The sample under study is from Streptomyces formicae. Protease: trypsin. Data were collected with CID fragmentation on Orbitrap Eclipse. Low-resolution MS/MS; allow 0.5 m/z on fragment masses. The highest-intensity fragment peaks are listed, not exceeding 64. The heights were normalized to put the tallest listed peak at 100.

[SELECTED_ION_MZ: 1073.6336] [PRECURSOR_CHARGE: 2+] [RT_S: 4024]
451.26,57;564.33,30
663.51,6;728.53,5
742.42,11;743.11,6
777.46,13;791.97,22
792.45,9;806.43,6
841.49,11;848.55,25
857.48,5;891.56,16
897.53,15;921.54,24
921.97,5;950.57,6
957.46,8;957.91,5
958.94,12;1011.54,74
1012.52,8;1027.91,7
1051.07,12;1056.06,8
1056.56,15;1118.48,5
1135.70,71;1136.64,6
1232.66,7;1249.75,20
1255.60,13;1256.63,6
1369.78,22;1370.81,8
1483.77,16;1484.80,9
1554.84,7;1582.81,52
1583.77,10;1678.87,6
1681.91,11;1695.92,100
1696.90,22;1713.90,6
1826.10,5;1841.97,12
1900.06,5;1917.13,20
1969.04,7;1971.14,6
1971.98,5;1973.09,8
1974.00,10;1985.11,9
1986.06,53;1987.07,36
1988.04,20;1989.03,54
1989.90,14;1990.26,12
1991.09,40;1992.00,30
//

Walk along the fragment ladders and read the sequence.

Neutral precursor mass: 2145.253 Da, from m/z 1073.6336 at charge 2+.

Start at 19.018 (water plus a proton) and follow the y series from the C-terminus:
y1 451.26: +432.24 = K(+304.21)
y2 564.33: +113.07 = L/I
y3 663.51: +99.18 = V
y4 777.46: +113.95 = N
y5 891.56: +114.10 = N
y7 1135.70: +244.14 = possibly D + E, or F + P, or L/I + M, or M(+15.99) + P (order not shown)
y8 1249.75: +114.05 = N
y9 1681.91: +432.16 = K(+304.21)
Last y ion to MH+: 464.35 = C(+57.02) with the terminal +304.21

b fragments, read from the N-terminus, starting with one proton (1.007):
b2 897.53: +896.52 = possibly C(+57.02) + K(+304.21), after taking off the terminal +304.21 (order not shown)
b3 1011.54: +114.01 = N
b5 1255.60: +244.06 = possibly D + E, or F + P, or L/I + M, or M(+15.99) + P (order not shown)
b6 1369.78: +114.18 = N
b7 1483.77: +113.99 = N
b8 1582.81: +99.04 = V
b9 1695.92: +113.11 = L/I
From the final b ion to the full peptide (MH+, water subtracted): 432.33 = K(+304.21)

These singly charged ions give only part of the sequence: [TMTpro]-C[Carbamidomethyl]K[TMTpro]N[244.06]NNVLK[TMTpro]. Mass does not tell L from I, so L stands for either.

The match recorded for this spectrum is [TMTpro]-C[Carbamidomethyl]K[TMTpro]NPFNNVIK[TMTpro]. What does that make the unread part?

The gap of 244.06 is PF, calculated 244.121.
Its calculated mass is 2145.255 Da, and the precursor gives 2145.253.

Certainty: 0.99
What each peak is: [(451.26, "y1"), (564.33, "y2"), (663.51, "y3"), (742.42, "b7^2"), (777.46, "y4"), (791.97, "b8^2"), (841.49, "y9^2"), (848.55, "b9^2"), (891.56, "y5"), (897.53, "b2"), (1011.54, "b3"), (1012.52, "b3 isotope"), (1118.48, "y7-17"), (1135.70, "y7"), (1136.64, "y7 isotope"), (1232.66, "y8-17"), (1249.75, "y8"), (1255.60, "b5"), (1256.63, "b5 isotope"), (1369.78, "b6"), (1370.81, "b6 isotope"), (1483.77, "b7"), (1484.80, "b7 isotope"), (1554.84, "a8"), (1582.81, "b8"), (1583.77, "b8 isotope"), (1678.87, "b9-17"), (1681.91, "y9"), (1695.92, "b9"), (1696.90, "b9 isotope")]